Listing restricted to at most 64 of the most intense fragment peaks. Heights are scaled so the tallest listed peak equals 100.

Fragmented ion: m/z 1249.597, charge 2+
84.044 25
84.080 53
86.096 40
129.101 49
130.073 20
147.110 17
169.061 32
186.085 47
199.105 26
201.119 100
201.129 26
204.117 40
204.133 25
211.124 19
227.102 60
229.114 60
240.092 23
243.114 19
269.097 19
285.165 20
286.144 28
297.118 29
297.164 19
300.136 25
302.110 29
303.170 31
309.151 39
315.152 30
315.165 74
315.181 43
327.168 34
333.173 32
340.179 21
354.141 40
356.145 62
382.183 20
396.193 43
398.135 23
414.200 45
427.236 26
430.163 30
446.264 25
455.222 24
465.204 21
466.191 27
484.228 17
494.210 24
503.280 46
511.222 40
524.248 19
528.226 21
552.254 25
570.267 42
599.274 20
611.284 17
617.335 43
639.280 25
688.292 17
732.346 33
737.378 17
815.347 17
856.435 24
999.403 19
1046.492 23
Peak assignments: y1 +K at 147.11; y2 +G at 204.13; y3 +E at 333.17; y4 +L at 446.26; y5 +G at 503.28; y6 +N at 617.34; y7 +D at 732.35; y9 +WQ at 1046.49; b2 +DL at 229.11; b3 +G at 286.14; b4 +Q at 414.20; b6 +QG at 599.27; y1-H2O at 129.10; y3-H2O at 315.17; b4-H2O at 396.19; b5-H2O at 524.25; b7-NH3 at 639.28; b12-NH3++ at 611.28; a2 at 201.12; internal PEE at 356.15; imm. E-H2O at 84.04; imm. K-NH3 at 84.08; imm. L/I at 86.10
Candidates, best first:
1) DLGQQGGVKPEEVDWQDNGLEGK (confidence 0.99)
Theoretical neutral mass: 2497.1721 Da
Matched intensity: 45%
Bond coverage: 12 of 22
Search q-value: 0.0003
Species: Escherichia coli
Order taken from the database: D1-L2, Q5-G6, G7-D14, W15-Q16

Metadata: The sample derives from Escherichia coli. Recorded for this sample: extract: phosphopeptide enrichment. The protease here was trypsin. Instrument | TripleTOF 5600.